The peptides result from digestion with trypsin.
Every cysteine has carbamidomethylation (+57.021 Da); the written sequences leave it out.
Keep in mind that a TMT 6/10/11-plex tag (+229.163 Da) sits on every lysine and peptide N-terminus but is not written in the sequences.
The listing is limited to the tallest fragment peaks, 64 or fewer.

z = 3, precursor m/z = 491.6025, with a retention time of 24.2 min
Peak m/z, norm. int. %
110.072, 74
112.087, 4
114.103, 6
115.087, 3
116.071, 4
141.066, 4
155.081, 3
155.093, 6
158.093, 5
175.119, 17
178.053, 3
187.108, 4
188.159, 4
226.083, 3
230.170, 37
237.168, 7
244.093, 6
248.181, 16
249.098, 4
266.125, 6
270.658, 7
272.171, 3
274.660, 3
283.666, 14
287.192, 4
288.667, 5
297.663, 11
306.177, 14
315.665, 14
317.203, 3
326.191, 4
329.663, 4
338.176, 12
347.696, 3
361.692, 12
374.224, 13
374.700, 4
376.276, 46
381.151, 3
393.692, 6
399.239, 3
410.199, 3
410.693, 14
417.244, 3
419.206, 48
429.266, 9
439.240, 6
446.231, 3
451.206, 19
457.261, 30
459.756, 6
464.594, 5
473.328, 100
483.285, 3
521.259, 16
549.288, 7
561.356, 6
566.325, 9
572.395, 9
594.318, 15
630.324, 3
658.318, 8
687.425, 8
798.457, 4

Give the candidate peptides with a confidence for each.
SGM(ox)HQDVPK - near certain, 99%

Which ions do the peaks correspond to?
[(110.07, "immonium H"), (230.17, "intact tag"), (237.17, "y(2)++"), (244.09, "int. QD"), (266.13, "int. HQ"), (317.20, "b(1)"), (329.66, "b(4)++"), (374.22, "b(2)"), (376.28, "y(1)"), (381.15, "int. HQD"), (393.69, "b(5)++"), (399.24, "y(5)-H2O++"), (451.21, "b(6)++"), (457.26, "b(3)-CH4SO"), (473.33, "y(2)"), (521.26, "b(3)"), (572.40, "y(3)"), (594.32, "b(4)-CH4SO"), (630.32, "a(4)"), (658.32, "b(4)"), (687.43, "y(4)"), (798.46, "y(5)-NH3")]

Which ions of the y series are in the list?
y1, y2, y3 and y4.

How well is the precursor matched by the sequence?
Computed m/z 491.6026, giving -0.2 ppm error.